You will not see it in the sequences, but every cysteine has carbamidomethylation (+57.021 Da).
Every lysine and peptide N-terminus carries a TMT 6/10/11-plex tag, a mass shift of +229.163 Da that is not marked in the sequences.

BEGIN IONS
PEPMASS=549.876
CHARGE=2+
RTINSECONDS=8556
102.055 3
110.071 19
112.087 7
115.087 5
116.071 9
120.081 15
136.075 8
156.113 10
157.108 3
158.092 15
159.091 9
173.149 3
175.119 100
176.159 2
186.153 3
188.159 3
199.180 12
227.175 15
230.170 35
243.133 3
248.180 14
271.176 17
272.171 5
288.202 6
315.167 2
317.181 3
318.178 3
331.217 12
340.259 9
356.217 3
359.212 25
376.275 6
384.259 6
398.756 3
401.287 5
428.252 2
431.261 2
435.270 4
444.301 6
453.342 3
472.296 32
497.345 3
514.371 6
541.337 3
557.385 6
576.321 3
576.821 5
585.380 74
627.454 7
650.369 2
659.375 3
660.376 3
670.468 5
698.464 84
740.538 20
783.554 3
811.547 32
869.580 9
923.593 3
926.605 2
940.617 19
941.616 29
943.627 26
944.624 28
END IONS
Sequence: ELLLLIR (tentative, 50%); alternatively EILLIIR (speculative, 10%); alternatively EILILLR (speculative, 10%); alternatively ELLLLLR (speculative, 10%)
Measured neutral mass: 1097.737 Da
Peak assignments for the first candidate: 175.119 [y1], 288.202 [y2], 401.287 [y3], 514.371 [y4], 627.454 [y5], 740.538 [y6], 359.212 [b1], 472.296 [b2], 585.380 [b3], 698.464 [b4], 811.547 [b5], 157.108 [y1-H2O], 158.092 [y1-NH3], 271.176 [y2-NH3], 384.259 [y3-NH3], 497.345 [y4-NH3], 331.217 [a1], 444.301 [a2], 557.385 [a3], 670.468 [a4], 783.554 [a5], 199.180 [internal-LL-CO], 227.175 [internal-LL], 340.259 [internal-LLL], 453.342 [internal-LLLL], 102.055 [E immonium], 112.087 [R-NH3 immonium], 230.170 [intact tag]

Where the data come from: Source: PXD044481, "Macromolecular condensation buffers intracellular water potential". The biological material was derived from Mus musculus. enzyme=trypsin. Acquisition: HCD on Q Exactive.